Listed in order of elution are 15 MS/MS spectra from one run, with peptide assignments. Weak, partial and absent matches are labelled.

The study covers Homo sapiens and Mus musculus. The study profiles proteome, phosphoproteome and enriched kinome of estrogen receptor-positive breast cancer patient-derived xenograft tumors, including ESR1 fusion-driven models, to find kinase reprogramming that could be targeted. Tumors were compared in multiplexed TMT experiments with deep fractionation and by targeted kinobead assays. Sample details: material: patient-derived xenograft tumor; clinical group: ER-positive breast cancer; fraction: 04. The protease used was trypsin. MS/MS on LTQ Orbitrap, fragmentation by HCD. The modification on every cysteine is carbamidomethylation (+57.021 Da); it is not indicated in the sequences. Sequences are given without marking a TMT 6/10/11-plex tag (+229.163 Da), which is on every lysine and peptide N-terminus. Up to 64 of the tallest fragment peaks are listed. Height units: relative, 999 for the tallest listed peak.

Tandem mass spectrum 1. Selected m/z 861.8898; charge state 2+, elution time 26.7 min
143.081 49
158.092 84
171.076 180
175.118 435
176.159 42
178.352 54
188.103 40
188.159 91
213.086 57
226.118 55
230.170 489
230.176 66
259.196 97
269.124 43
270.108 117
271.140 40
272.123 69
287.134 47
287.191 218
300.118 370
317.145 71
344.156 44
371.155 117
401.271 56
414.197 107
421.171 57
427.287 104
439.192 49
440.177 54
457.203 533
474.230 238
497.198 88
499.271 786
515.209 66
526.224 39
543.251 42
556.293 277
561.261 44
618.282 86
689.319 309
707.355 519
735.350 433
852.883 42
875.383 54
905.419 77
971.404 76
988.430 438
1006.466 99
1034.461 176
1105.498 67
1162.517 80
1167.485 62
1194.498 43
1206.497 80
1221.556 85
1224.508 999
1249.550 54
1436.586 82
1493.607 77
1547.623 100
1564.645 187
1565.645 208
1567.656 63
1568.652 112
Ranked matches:
* M(+15.99)EDRAGEQEQER, high, 90%
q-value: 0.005
Species: Homo sapiens
Precursor neutral mass: 1721.765 Da
Fragment annotation: y1-NH3 158.092, y1 175.118, cleaved tag 230.170, y2-NH3 287.134, y4-H2O 543.251, y4 561.261, y5 689.319, y7 875.383

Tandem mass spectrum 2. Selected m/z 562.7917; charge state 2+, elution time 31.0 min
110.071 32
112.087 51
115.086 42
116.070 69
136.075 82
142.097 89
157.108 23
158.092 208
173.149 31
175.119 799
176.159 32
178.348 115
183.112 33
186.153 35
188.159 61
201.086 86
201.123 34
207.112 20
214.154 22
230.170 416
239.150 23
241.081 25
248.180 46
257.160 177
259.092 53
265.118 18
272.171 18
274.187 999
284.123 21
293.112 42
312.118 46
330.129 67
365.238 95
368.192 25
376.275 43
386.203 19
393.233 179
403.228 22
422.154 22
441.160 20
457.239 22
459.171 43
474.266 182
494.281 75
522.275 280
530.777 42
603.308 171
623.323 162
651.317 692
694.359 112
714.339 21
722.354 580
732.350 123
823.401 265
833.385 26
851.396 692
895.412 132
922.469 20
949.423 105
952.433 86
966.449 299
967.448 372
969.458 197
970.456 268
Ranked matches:
* YEEAEVR, very high, 99%
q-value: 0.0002
Precursor neutral mass: 1123.569 Da
Fragment annotation: immonium R-NH3 112.087, immonium Y 136.075, y1-H2O 157.108, y1-NH3 158.092, y1 175.119, EA internal 201.086, cleaved tag 230.170, EE-H2O internal 241.081, y2-NH3 257.160, EE internal 259.092, y2 274.187, EEA-H2O internal 312.118, EEA internal 330.129, a1 365.238, y3-NH3 386.203, b1 393.233, y3 403.228, y4-NH3 457.239, EEAE internal 459.171, y4 474.266, a2 494.281, b2 522.275, y5 603.308, a3 623.323, b3 651.317, a4 694.359, y6-H2O 714.339, b4 722.354, y6 732.350, a5 823.401, b5-H2O 833.385, b5 851.396

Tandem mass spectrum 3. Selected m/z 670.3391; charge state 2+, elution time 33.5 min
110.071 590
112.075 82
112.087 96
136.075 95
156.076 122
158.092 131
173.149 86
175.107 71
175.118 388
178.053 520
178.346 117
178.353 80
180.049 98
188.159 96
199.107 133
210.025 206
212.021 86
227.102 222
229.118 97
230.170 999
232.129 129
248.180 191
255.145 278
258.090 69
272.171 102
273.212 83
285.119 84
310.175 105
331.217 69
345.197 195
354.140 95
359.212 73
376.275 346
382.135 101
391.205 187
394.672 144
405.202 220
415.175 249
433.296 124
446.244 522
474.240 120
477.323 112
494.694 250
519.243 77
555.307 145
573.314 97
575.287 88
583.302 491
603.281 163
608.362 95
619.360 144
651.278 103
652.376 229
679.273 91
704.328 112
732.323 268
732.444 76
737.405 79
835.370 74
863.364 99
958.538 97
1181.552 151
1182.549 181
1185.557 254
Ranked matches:
* DEEEMTK, high, 90%
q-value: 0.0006
Species: Homo sapiens
Precursor neutral mass: 1338.664 Da
Fragment annotation: cleaved tag 230.170, b1 345.197, y1 376.275, a2 446.244, b2 474.240, y2 477.323, a3 575.287, b3 603.281, y3 608.362, a4 704.328, b4 732.323, y4 737.405, a5 835.370, b5 863.364

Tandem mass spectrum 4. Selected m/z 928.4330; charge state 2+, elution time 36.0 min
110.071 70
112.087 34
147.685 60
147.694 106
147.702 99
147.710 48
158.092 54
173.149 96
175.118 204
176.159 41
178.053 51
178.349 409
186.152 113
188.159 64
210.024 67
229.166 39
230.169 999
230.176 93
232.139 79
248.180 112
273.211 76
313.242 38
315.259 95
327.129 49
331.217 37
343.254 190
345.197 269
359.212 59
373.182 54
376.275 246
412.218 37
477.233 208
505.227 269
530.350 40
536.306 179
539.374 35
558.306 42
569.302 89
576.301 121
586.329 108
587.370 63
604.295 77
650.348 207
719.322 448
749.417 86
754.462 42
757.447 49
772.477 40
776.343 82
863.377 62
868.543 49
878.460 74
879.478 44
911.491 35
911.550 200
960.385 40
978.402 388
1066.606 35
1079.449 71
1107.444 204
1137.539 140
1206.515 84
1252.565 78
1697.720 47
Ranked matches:
* DCVDGSDEVNCK, very high, 99%
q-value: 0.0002
Precursor neutral mass: 1854.851 Da
Fragment annotation: cleaved tag 230.169, b1 345.197, y1 376.275, a2 477.233, b2 505.227, y2 536.306, a3 576.301, b3 604.295, y3 650.348, b4 719.322, y4 749.417, b5 776.343, b6 863.377, y5 878.460, b7-H2O 960.385, b7 978.402, a8 1079.449, b8 1107.444, y8 1137.539, b9 1206.515, y9 1252.565

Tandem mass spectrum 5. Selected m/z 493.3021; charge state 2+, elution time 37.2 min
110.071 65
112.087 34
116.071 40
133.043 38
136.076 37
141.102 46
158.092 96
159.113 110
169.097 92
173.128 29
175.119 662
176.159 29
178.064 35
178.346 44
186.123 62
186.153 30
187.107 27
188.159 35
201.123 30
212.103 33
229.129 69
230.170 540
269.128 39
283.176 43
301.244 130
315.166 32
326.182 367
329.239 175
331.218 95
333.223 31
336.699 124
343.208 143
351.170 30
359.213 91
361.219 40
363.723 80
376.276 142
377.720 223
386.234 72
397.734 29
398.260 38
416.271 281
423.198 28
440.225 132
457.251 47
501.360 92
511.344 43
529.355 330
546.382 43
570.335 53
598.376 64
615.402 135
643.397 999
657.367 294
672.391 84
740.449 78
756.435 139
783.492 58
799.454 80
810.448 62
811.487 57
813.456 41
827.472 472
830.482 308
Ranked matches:
* VSLNPAR, very high, 99%
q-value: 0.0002
Species: Mus musculus
Precursor neutral mass: 984.590 Da
Fragment annotation: immonium R-NH3 112.087, PA-CO internal 141.102, y1-NH3 158.092, PA internal 169.097, SL-CO internal 173.128, y1 175.119, SL internal 201.123, NP internal 212.103, y4++ 229.129, cleaved tag 230.170, a1 301.244, SLN internal 315.166, y3-NH3 326.182, b1 329.239, y3 343.208, b2-H2O 398.260, b2 416.271, y4-NH3 440.225, y4 457.251, a3 501.360, b3-H2O 511.344, b3 529.355, y5 570.335, a4 615.402, b4 643.397, y6 657.367, b5 740.449, a6 783.492, b6 811.487

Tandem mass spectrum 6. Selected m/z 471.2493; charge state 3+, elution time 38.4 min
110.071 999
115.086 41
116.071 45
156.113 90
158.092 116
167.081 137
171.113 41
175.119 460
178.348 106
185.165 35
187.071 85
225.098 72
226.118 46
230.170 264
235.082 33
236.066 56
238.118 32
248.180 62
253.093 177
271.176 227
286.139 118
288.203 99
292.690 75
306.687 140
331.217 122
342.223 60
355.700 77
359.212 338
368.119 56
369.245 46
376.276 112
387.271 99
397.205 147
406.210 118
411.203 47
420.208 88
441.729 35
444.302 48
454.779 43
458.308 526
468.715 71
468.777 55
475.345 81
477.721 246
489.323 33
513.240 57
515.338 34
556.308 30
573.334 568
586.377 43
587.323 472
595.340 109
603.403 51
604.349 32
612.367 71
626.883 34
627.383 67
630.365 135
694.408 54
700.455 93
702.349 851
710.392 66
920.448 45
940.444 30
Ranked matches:
* EIDDHDAVLR, very high, 99%
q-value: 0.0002
Species: Homo sapiens
Precursor neutral mass: 1410.726 Da
Fragment annotation: immonium H 110.071, y1-NH3 158.092, AV internal 171.113, y1 175.119, DA internal 187.071, DH-CO internal 225.098, cleaved tag 230.170, DH internal 253.093, y2-NH3 271.176, DAV internal 286.139, y2 288.203, a1 331.217, y6++ 355.700, b1 359.212, DDH internal 368.119, y3 387.271, b5-H2O++ 411.203, b5++ 420.208, a2 444.302, y4 458.308, b6-H2O++ 468.715, b6++ 477.721, b7++ 513.240, y5-NH3 556.308, y5 573.334, b3 587.323, b4 702.349, y6 710.392, y8 940.444

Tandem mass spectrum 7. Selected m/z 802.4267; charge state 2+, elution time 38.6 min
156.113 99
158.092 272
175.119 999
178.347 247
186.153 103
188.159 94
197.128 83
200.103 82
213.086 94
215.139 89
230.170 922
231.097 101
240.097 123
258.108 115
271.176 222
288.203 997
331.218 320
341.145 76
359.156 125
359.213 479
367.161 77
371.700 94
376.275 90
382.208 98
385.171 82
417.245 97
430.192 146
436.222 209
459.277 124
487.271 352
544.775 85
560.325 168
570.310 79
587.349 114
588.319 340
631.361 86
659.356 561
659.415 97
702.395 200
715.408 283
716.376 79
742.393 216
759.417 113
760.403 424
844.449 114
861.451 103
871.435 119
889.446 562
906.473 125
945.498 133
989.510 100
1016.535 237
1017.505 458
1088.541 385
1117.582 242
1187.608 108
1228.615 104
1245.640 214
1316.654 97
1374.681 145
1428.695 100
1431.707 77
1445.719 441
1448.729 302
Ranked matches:
* EQTATEQAVEIR, very high, 99%
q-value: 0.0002
Species: Mus musculus
Precursor neutral mass: 1602.839 Da
Fragment annotation: y1-NH3 158.092, y1 175.119, QA internal 200.103, TE-H2O internal 213.086, cleaved tag 230.170, TE internal 231.097, EQ-H2O internal 240.097, EQ internal 258.108, y2-NH3 271.176, y2 288.203, a1 331.218, TEQ-H2O internal 341.145, TEQ internal 359.156, b1 359.213, y3 417.245, ATEQ internal 430.192, a2 459.277, b2 487.271, a3 560.325, b3-H2O 570.310, y5 587.349, b3 588.319, a4 631.361, b4 659.356, y6 715.408, b5-H2O 742.393, b5 760.403, y7 844.449, a6 861.451, b6-H2O 871.435, b6 889.446, y8 945.498, a7 989.510, y9 1016.535, b7 1017.505, b8 1088.541, y10 1117.582, b9 1187.608, y11-NH3 1228.615, y11 1245.640, b10 1316.654

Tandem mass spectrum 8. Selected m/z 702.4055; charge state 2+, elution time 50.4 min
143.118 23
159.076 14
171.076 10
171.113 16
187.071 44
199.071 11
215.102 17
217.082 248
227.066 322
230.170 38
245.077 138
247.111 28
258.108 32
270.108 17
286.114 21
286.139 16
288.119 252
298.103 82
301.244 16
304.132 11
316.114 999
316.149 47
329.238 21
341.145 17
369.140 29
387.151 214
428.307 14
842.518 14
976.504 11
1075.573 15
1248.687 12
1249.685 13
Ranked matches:
* VVLTAEVSGGSR, high, 90%
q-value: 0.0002
Species: Homo sapiens
Precursor neutral mass: 1402.796 Da
Fragment annotation: cleaved tag 230.170, a1 301.244, b1 329.238, b2 428.307, b6 842.518, y10 976.504, y11 1075.573

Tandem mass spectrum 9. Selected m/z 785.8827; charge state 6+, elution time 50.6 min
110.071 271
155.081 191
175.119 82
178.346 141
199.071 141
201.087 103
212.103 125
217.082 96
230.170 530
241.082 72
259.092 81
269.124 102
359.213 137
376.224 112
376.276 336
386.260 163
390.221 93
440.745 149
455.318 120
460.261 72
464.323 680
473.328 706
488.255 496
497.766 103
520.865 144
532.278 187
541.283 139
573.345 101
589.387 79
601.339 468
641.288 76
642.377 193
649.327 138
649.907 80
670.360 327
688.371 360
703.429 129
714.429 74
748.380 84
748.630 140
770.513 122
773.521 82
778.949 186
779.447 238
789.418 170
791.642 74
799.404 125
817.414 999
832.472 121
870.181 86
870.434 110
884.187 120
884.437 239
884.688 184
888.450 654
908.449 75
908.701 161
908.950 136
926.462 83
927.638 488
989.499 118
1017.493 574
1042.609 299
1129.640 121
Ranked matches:
* EEISEAEPGGGSLGDGRPPEESAHEM(+15.99)MEEEEEIPKPK, low, 50%
* EEISEAEPGGGSLGDGRPPEESAHEMM(+15.99)EEEEEIPKPK, low, 40%
Species: Homo sapiens
Precursor neutral mass: 4709.253 Da
Fragment annotation, assuming the first: immonium H 110.071, PG internal 155.081, SE-H2O internal 199.071, EA internal 201.087, PGG internal 212.103, SE internal 217.082, cleaved tag 230.170, EE-H2O internal 241.082, EE internal 259.092, PGGG internal 269.124, b1 359.213, y1 376.276, y2-H2O 455.318, a2 460.261, y4++ 464.323, y2 473.328, b2 488.255, y5++ 520.865, a3 573.345, b3 601.339, y7++ 649.907, b4-H2O 670.360, b4 688.371, y8++ 714.429, y9++ 778.949, y9++ isotope 779.447, a5 789.418, b5-H2O 799.404, b5 817.414, b6-H2O 870.434, b6 888.450, y4 927.638, a7 989.499, b7 1017.493

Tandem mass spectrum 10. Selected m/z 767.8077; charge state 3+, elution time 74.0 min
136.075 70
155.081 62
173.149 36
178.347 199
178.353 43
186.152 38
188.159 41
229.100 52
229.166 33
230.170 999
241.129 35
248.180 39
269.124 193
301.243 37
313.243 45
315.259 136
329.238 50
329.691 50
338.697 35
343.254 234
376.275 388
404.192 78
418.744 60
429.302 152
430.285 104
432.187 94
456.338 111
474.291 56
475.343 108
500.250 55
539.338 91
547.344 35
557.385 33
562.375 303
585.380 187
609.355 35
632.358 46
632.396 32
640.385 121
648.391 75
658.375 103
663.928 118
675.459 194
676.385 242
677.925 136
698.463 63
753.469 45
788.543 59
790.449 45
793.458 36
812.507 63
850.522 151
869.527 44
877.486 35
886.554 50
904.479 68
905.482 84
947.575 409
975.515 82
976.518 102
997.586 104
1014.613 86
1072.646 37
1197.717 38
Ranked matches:
* IIELNGQKPPLTYK, very high, 99%
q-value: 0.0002
Precursor neutral mass: 2300.401 Da
Fragment annotation: immonium Y 136.075, cleaved tag 230.170, a1 315.259, b1 343.254, y1 376.275, b2 456.338, y6++ 474.291, y2 539.338, a3 557.385, b3 585.380, y3 640.385, b8++ 677.925, b4 698.463, y4 753.469, b5 812.507, y5 850.522, b6 869.527, y6 947.575, b7 997.586

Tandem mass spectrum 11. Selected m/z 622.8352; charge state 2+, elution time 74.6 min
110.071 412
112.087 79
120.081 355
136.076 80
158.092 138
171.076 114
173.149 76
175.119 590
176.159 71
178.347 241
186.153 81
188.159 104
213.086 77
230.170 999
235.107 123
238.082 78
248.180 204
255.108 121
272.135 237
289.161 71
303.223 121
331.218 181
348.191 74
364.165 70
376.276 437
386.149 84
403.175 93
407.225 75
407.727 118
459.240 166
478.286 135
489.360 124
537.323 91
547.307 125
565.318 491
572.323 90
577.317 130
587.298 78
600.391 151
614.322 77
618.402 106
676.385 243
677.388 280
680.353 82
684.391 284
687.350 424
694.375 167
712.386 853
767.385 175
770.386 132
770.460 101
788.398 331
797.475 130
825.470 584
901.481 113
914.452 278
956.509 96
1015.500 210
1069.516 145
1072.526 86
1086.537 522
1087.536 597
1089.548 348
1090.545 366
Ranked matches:
* TFSFLMNR, very high, 99%
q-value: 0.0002
Precursor neutral mass: 1243.656 Da
Fragment annotation: immonium R-NH3 112.087, immonium F 120.081, y1-NH3 158.092, y1 175.119, cleaved tag 230.170, y2-NH3 272.135, y2 289.161, a1 303.223, b1 331.218, SFL internal 348.191, y3-NH3 403.175, b2 478.286, a3 537.323, b3-H2O 547.307, b3 565.318, parent-NH3++ 614.322, y5 680.353, a4 684.391, b4-H2O 694.375, b4 712.386, y6 767.385, a5 797.475, b5 825.470, y7 914.452, b6 956.509

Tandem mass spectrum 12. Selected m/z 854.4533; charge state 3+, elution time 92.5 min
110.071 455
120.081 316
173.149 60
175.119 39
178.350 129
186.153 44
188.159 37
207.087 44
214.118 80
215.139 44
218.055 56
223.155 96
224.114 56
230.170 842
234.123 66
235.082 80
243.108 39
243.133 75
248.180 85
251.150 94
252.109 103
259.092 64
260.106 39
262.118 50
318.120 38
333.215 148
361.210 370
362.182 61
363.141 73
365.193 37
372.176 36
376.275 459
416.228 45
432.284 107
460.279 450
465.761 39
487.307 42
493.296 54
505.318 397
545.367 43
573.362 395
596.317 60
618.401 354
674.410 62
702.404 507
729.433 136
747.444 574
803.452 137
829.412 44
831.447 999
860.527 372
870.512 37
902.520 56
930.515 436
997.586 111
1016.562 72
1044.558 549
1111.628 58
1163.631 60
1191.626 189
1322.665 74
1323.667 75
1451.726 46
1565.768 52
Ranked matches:
* MVIEEVNFMQNHLEIEK, very high, 99%
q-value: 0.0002
Precursor neutral mass: 2560.338 Da
Fragment annotation: immonium H 110.071, immonium F 120.081, VN internal 214.118, IE-CO internal 215.139, HL-CO internal 223.155, NH-CO internal 224.114, cleaved tag 230.170, NF-CO internal 234.123, QN internal 243.108, IE internal 243.133, HL internal 251.150, NH internal 252.109, EE internal 259.092, MQ internal 260.106, NF internal 262.118, a1 333.215, b1 361.210, NHL internal 365.193, IEE internal 372.176, y1 376.275, a2 432.284, b2 460.279, y2-H2O 487.307, y2 505.318, a3 545.367, b3 573.362, y3 618.401, a4 674.410, b4 702.404, y4-H2O 729.433, y4 747.444, a5 803.452, b5 831.447, y5 860.527, a6 902.520, b6 930.515, y6 997.586, a7 1016.562, b7 1044.558, y7 1111.628, a8 1163.631, b8 1191.626, b9 1322.665, b9 isotope 1323.667

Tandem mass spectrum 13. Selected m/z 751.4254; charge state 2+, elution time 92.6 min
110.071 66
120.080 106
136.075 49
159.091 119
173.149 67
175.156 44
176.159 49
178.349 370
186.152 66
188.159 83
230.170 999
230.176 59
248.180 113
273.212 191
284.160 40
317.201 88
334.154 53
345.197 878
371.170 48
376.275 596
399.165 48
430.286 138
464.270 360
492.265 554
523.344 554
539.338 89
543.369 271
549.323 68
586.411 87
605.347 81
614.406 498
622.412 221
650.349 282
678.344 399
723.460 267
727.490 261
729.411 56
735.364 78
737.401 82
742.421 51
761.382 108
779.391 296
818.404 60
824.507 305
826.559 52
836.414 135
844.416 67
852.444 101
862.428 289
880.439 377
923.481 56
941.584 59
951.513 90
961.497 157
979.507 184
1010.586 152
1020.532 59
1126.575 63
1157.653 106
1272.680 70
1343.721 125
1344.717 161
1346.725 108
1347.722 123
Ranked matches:
* DFWTTVFK, very high, 99%
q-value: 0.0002
Precursor neutral mass: 1500.836 Da
Fragment annotation: immonium F 120.080, immonium W 159.091, cleaved tag 230.170, a1 317.201, FW internal 334.154, b1 345.197, y1 376.275, a2 464.270, b2 492.265, y2 523.344, y3 622.412, a3 650.349, b3 678.344, y4 723.460, parent-H2O++ 742.421, b4-H2O 761.382, b4 779.391, y5 824.507, a5 852.444, b5-H2O 862.428, b5 880.439, a6 951.513, b6-H2O 961.497, b6 979.507, y6 1010.586, b7 1126.575, y7 1157.653

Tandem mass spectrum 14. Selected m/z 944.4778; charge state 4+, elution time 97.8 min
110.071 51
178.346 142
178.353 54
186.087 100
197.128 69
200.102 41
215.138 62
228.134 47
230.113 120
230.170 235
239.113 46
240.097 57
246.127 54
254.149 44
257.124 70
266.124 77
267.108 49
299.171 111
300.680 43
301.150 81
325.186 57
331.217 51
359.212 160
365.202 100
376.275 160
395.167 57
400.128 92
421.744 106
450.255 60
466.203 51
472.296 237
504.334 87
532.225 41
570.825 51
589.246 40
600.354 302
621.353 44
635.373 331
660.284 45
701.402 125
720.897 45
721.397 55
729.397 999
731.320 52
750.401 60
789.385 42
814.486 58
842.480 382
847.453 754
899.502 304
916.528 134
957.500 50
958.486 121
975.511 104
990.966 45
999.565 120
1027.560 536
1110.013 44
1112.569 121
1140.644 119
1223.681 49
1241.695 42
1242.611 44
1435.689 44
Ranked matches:
* EIQELGQLTQAVQQCIEAAGHEHQPDMQK, very high, 99%
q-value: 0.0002
Species: Homo sapiens
Precursor neutral mass: 3773.882 Da
Fragment annotation: immonium H 110.071, GQ internal 186.087, LT-H2O internal 197.128, QA internal 200.102, LT internal 215.138, VQ internal 228.134, TQ internal 230.113, cleaved tag 230.170, HE-CO internal 239.113, QQ internal 257.124, HQ internal 266.124, HE internal 267.108, LGQ internal 299.171, TQA internal 301.150, a1 331.217, b1 359.212, y1 376.275, EHQ internal 395.167, b2 472.296, y2 504.334, HEHQ internal 532.225, b3 600.354, y3 635.373, a4 701.402, b4 729.397, y4 750.401, y12++ 789.385, a5 814.486, b5 842.480, y5 847.453, b6 899.502, y6-H2O 957.500, y6-NH3 958.486, y6 975.511, a7 999.565, b7 1027.560, y17-NH3++ 1110.013, y7 1112.569, b8 1140.644, b9-H2O 1223.681, b9 1241.695, y10 1435.689

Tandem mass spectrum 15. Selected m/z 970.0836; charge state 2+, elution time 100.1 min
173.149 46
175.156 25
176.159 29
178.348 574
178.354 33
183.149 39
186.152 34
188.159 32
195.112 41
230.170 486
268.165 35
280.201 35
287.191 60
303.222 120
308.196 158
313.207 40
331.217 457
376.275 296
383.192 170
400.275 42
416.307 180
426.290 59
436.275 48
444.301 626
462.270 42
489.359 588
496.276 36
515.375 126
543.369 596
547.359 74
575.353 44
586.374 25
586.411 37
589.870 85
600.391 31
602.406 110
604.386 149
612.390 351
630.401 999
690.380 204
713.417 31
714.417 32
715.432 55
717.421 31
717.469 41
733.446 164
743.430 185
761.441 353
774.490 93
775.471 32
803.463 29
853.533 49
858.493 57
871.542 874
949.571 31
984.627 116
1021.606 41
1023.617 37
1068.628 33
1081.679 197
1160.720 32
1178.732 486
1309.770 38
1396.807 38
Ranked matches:
* TLVSMPPLPGLDLK, very high, 99%
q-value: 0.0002
Precursor neutral mass: 1938.153 Da
Fragment annotation: PP internal 195.112, cleaved tag 230.170, LPG internal 268.165, a1 303.222, PPL internal 308.196, b1 331.217, y1 376.275, PGLD internal 383.192, a2 416.307, b2-H2O 426.290, b2 444.301, PPLPG internal 462.270, y2 489.359, PGLDL internal 496.276, a3 515.375, b3 543.369, PPLPGL internal 575.353, y3-H2O 586.374, y9++ 589.870, a4 602.406, y3 604.386, b4-H2O 612.390, b4 630.401, y4 717.469, a5 733.446, b5-H2O 743.430, b5 761.441, y5 774.490, y6-H2O 853.533, b6 858.493, y6 871.542, y7 984.627, b8 1068.628, y8 1081.679, y9-H2O 1160.720, y9 1178.732, y10 1309.770, y11 1396.807